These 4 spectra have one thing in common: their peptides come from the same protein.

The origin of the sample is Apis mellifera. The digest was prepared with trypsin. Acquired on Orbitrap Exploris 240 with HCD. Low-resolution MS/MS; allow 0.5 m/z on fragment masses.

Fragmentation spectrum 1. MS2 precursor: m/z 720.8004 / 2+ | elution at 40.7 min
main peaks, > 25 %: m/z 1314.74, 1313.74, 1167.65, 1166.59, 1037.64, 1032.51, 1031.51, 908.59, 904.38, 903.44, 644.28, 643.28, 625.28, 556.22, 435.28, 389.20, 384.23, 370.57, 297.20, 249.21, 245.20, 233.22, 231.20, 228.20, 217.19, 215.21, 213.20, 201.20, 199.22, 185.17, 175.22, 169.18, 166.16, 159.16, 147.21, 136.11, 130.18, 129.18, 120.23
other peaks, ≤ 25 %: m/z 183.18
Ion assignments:
166.16 → y1
297.20 → y2
384.23 → b3
556.22 → b5
643.28 → b6
903.44 → b8
1031.51 → b9
625.28 → b6-H2O
120.23 → imm. F
136.11 → imm. Y
644.28 → b6 13C
904.38 → b8 13C
Possible peptides:
#1 DMHGDSPYQIMF, probability 0.99

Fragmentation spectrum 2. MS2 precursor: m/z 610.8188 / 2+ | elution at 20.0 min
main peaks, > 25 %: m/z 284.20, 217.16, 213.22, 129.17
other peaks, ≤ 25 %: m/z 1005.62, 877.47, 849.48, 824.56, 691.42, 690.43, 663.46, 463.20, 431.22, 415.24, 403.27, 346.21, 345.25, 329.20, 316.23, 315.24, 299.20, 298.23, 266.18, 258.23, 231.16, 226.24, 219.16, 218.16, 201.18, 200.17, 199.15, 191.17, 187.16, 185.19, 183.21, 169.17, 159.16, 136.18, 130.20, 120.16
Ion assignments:
217.16 → y2
345.25 → y3
690.43 → b6
199.15 → y2-H2O
200.17 → y2-NH3
258.23 → b2-H2O
315.24 → b3-H2O
316.23 → b3-NH3
159.16 → imm. W
Possible peptides:
#1 KFGEEVWKPT, probability 0.99

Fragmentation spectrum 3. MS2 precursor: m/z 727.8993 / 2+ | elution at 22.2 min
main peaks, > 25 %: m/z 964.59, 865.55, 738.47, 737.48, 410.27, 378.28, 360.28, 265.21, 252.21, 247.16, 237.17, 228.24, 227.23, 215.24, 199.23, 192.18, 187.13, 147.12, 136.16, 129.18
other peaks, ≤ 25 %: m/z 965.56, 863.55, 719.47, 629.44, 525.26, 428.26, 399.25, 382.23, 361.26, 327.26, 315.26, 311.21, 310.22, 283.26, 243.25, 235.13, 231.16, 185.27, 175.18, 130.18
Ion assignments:
147.12 → y1
310.22 → y2
525.26 → y4
737.48 → y6
865.55 → y7
964.59 → y8
265.21 → b2
378.28 → b3
129.18 → y1-H2O
247.16 → b2-H2O
360.28 → b3-H2O
237.17 → a2
361.26 → b3-H2O 13C
738.47 → y6 13C
965.56 → y8 13C
Possible peptides:
#1 YTLIVKPDNTYK, probability 0.99

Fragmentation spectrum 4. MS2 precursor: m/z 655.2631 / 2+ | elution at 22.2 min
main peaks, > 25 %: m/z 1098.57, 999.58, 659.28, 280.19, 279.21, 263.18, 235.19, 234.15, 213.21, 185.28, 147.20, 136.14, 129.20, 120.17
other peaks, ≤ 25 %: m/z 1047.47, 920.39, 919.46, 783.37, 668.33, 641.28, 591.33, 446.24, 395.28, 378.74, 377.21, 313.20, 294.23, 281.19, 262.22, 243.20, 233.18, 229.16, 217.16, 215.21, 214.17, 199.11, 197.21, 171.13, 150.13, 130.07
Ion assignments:
150.13 → y1
659.28 → b6
378.74 → b7++
919.46 → b8
641.28 → b6-H2O
263.18 → y2 or b2
1047.47 → y9 or b9
136.14 → imm. Y
920.39 → b8 13C
Possible peptides:
#1 DM(ox)HGDSPYQIM, probability 0.98

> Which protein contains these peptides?
Calreticulin (409165, A0A7M7GLV6).

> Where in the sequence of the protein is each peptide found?
DMHGDSPYQIM (120-130), DMHGDSPYQIMF (120-131), YTLIVKPDNTYK (171-182), KFGEEVWKPT (340-349).

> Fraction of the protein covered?
They account for 34 of the protein's 403 residues (8%).